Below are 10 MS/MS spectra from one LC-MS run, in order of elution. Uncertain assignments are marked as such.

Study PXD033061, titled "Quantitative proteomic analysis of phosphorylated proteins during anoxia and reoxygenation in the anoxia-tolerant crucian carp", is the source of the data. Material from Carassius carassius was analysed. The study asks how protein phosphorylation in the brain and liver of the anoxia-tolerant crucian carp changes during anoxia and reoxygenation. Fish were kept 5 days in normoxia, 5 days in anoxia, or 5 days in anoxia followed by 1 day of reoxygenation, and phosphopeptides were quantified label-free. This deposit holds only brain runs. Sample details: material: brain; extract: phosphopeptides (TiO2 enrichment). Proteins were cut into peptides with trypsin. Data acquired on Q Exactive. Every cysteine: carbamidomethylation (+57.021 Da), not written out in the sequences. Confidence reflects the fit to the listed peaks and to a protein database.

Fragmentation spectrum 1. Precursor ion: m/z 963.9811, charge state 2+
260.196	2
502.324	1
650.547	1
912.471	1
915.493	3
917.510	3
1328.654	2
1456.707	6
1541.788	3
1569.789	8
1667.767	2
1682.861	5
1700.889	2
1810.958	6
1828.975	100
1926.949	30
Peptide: YKDIIRQPS[+79.9663]EDEIIK
P(correct): 90%
Calculated monoisotopic mass: 1925.9500 Da
Mass error: -1.2 ppm
Share of listed intensity explained: 33%
Fragment assignments:
- y2 +IK, 260.196
- y4 +EI, 502.324
- b7, 917.510
- b13, 1667.767
- y8-H3PO4, 912.471
- b12-H3PO4, 1456.707
- b13-H3PO4, 1569.789
- b14-H3PO4, 1682.861
- parent, 1926.949

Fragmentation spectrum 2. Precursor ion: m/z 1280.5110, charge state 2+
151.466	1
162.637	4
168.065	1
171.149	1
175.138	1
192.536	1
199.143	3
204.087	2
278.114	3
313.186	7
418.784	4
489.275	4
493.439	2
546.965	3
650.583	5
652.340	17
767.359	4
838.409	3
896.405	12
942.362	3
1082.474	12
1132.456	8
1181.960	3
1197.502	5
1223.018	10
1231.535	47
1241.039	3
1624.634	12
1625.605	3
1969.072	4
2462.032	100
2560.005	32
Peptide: VVNYSQFNES[+79.9663]DDADEDYGREK
P(correct): 85%
Calculated monoisotopic mass: 2559.0075 Da
Mass error: -0.0 ppm
Share of listed intensity explained: 53%
Fragment assignments:
- y4, 489.275
- y5 +Y, 652.340
- y6 +D, 767.359
- y7 +E, 896.405
- y9 +AD, 1082.474
- y10 +D, 1197.502
- b2 +VV, 199.143
- b3 +N, 313.186
- b7, 838.409
- y14-H3PO4, 1624.634
- y19-H3PO4++, 1132.456
- a2, 171.149
- parent-H3PO4++, 1231.535
- parent, 2560.005
- internal-NY, 278.114

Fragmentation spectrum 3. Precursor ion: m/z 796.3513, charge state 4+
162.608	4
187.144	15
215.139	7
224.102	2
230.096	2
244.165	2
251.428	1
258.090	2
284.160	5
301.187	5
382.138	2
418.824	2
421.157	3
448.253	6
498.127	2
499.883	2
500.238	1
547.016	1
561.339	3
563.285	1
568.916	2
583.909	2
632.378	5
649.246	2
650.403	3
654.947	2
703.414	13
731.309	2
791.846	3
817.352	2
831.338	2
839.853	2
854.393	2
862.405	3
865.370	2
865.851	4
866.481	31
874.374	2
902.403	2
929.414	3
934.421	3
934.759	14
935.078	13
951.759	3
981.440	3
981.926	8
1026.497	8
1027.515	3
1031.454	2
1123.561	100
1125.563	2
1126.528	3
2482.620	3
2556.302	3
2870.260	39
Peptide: TLS[+79.9663]PGSHAEHEGKPYCNNPCYAALFGPK
P(correct): 98%
Calculated monoisotopic mass: 3181.3787 Da
Mass error: -0.8 ppm
Share of listed intensity explained: 73%
Fragment assignments:
- y2 +PK, 244.165
- y3 +G, 301.187
- y4 +F, 448.253
- y5 +L, 561.339
- y6 +A, 632.378
- y7 +A, 703.414
- y8 +Y, 866.481
- y9 +C, 1026.497
- y10 +P, 1123.561
- y25+++, 934.421
- b2 +TL, 215.139
- b3 +S[+79.9663], 382.138
- b8, 831.338
- y26-H3PO4, 2870.260
- b3-H3PO4, 284.160
- b9-H3PO4, 862.405
- b10-H3PO4++, 500.238
- b18-H3PO4++, 981.440
- a2, 187.144
- parent-H2O++++, 791.846
- internal-PC-CO, 230.096
- internal-PC, 258.090
- internal-PYC, 421.157

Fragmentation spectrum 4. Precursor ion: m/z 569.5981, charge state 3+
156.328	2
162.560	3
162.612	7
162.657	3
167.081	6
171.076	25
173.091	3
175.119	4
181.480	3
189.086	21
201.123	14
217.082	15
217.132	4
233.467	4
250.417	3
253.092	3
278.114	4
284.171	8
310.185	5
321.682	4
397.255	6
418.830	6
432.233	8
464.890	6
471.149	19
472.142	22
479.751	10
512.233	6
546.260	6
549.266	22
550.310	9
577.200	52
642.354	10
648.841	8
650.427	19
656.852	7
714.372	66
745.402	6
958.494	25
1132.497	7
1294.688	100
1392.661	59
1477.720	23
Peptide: TAPS[+79.9663]PTNPFSTELHK
P(correct): 80%
Close rivals: TAPSPT[+79.9663]NPFSTELHK - 5%
Fragment assignments (top candidate):
- y2 +HK, 284.171
- y3 +L, 397.255
- y6 +STE, 714.372
- y8 +PF, 958.494
- y8++, 479.751
- y13+++, 512.233
- b2 +TA, 173.091

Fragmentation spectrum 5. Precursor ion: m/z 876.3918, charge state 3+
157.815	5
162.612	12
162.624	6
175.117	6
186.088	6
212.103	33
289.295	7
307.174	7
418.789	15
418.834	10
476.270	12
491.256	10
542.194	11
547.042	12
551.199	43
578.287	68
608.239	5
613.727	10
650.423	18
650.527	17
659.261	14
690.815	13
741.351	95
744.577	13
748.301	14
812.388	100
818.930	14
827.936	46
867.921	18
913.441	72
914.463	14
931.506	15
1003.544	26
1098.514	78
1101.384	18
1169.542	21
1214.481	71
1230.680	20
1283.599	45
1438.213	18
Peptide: TLPNPPS[+79.9663]EEEAVNAGQTAYSTGSAR
P(correct): 55%
Close rivals: T[+79.9663]LPNPPSEEEAVNAGQTAYSTGSAR - 35%
Fragment assignments (top candidate):
- y1 +R, 175.117
- y5, 491.256
- y6 +S, 578.287
- y7 +Y, 741.351
- y8 +A, 812.388
- y9 +T, 913.441
- y11 +GQ, 1098.514
- y12 +A, 1169.542
- y13 +N, 1283.599
- internal-NA, 186.088
- internal-PN, 212.103

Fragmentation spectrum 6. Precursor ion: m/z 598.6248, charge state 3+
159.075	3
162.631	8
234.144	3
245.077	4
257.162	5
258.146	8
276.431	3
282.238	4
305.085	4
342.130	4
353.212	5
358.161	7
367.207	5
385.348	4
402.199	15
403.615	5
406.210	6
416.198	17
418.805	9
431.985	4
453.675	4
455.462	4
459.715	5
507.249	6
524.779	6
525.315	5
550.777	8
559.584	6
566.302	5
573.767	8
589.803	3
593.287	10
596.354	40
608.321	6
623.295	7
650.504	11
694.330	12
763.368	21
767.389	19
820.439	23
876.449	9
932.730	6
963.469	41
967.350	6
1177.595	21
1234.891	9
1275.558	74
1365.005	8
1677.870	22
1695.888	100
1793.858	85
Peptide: RLS[+79.9663]SVAHSIDEIMQK
P(correct): 65%
Close rivals: RLSS[+79.9663]VAHSIDEIMQK - 35%
Fragment assignments (top candidate):
- y3 +MQK, 406.210
- y6 +DEI, 763.368
- y7 +I, 876.449
- y8 +S, 963.469
- y9++ +H, 550.777
- b5, 623.295
- b6 +A, 694.330
- b7++ +H, 416.198
- b8++ +S, 459.715
- b10++ +ID, 573.767
- b11 +E, 1275.558
- y2-H2O, 257.162
- y2-NH3, 258.146
- b5-H3PO4, 525.315
- b6-H3PO4, 596.354
- b7-H3PO4++, 367.207
- b8-H3PO4, 820.439
- b9-H2O++, 507.249
- b10-H3PO4++, 524.779
- b11-H3PO4, 1177.595
- parent, 1793.858
- internal-DE, 245.077
- internal-IDE, 358.161

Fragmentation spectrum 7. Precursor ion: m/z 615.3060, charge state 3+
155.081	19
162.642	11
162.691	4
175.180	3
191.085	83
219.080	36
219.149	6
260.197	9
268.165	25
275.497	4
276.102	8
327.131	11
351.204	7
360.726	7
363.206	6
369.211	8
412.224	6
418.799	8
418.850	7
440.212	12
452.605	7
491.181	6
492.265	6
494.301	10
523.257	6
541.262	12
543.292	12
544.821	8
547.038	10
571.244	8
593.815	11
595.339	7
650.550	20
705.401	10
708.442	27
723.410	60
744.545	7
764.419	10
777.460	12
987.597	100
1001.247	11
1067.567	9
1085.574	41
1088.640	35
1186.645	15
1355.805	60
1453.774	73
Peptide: SMGDPGITPLS[+79.9663]PTHILK
P(correct): 98%
Calculated monoisotopic mass: 1842.8951 Da
Mass error: +0.6 ppm
Share of listed intensity explained: 68%
Fragment assignments:
- y2 +LK, 260.197
- y6, 708.442
- y9 +PLS[+79.9663], 1085.574
- y9++, 543.292
- y10++ +T, 593.815
- y13 +PGI, 1453.774
- b2 +SM, 219.080
- b3 +G, 276.102
- y7-H3PO4, 777.460
- y9-H3PO4, 987.597
- y9-H2O, 1067.567
- y9-H3PO4++, 494.301
- y10-H3PO4, 1088.640
- y10-H3PO4++, 544.821
- y13-H3PO4, 1355.805
- a2, 191.085
- internal-PG, 155.081
- internal-PGI, 268.165
- internal-GDPG, 327.131
- internal-PGIT, 369.211

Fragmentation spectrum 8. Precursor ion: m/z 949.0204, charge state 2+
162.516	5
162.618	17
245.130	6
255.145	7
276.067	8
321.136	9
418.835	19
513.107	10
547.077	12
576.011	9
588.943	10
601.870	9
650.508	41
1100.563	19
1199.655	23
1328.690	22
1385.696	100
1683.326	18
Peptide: LITAIGEVVNNDIVVGDR
P(correct): 60%
Fragment assignments:
- y10, 1100.563
- y11 +V, 1199.655
- y12 +E, 1328.690
- y13 +G, 1385.696

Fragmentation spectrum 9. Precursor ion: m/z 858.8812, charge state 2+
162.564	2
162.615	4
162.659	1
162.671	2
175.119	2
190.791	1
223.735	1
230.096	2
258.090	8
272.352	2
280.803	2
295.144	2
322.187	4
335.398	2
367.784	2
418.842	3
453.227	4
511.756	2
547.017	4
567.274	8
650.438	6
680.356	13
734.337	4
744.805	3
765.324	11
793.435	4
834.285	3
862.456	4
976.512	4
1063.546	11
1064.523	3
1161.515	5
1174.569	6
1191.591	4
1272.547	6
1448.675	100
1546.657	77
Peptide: VAPCQSNS[+79.9663]ILNMFR
P(correct): 95%
Calculated monoisotopic mass: 1715.7525 Da
Mass error: -2.7 ppm
Share of listed intensity explained: 83%
Fragment assignments:
- y1 +R, 175.119
- y2 +F, 322.187
- y3 +M, 453.227
- y4 +N, 567.274
- y5 +L, 680.356
- y6 +I, 793.435
- y9 +SNS[+79.9663], 1161.515
- y12 +PCQ, 1546.657
- y7-H3PO4, 862.456
- y8-H3PO4, 976.512
- y9-H3PO4, 1063.546
- y10-H3PO4, 1191.591
- y10-NH3, 1272.547
- y12-H3PO4, 1448.675
- y12-NH3++, 765.324
- internal-PC-CO, 230.096
- internal-PC, 258.090

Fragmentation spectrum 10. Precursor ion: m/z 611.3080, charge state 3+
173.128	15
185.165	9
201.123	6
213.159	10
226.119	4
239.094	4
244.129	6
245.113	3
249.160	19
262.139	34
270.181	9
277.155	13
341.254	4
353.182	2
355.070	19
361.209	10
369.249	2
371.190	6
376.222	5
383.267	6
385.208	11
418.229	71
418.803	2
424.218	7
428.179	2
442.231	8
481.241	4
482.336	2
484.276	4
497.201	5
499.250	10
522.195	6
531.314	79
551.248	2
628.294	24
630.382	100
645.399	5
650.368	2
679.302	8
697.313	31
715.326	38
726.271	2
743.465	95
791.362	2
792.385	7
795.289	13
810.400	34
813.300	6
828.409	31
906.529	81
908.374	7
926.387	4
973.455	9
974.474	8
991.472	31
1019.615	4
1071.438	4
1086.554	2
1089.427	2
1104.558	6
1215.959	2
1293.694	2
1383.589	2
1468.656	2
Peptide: SLS[+79.9663]TAGESLYLVLGVDK
P(correct): 70%
Close rivals: SLST[+79.9663]AGESLYLVLGVDK - 20%; S[+79.9663]LSTAGESLYLVLGVDK - 10%
Fragment assignments (top candidate):
- y2 +DK, 262.139
- y3 +V, 361.209
- y4 +G, 418.229
- y5 +L, 531.314
- y6 +V, 630.382
- y7 +L, 743.465
- y8 +Y, 906.529
- y9 +L, 1019.615
- b2 +SL, 201.123
- b7, 726.271
- b8 +S, 813.300
- b9 +L, 926.387
- y2-H2O, 244.129
- y2-NH3, 245.113
- b4-H3PO4, 371.190
- b5-H3PO4, 442.231
- b5-H2O, 522.195
- b6-H3PO4, 499.250
- b7-H3PO4, 628.294
- b8-H3PO4, 715.326
- b8-H2O, 795.289
- b9-H3PO4, 828.409
- b9-H2O, 908.374
- b10-H3PO4, 991.472
- b10-H2O, 1071.438
- b11-H3PO4, 1104.558
- a2, 173.128
- internal-LV-CO, 185.165
- internal-LV, 213.159
- internal-LY-CO, 249.160
- internal-VLG, 270.181
- internal-LY, 277.155
- internal-VLGV, 369.249
- internal-YLV, 376.222
- internal-LVLG, 383.267
- internal-LGVD, 385.208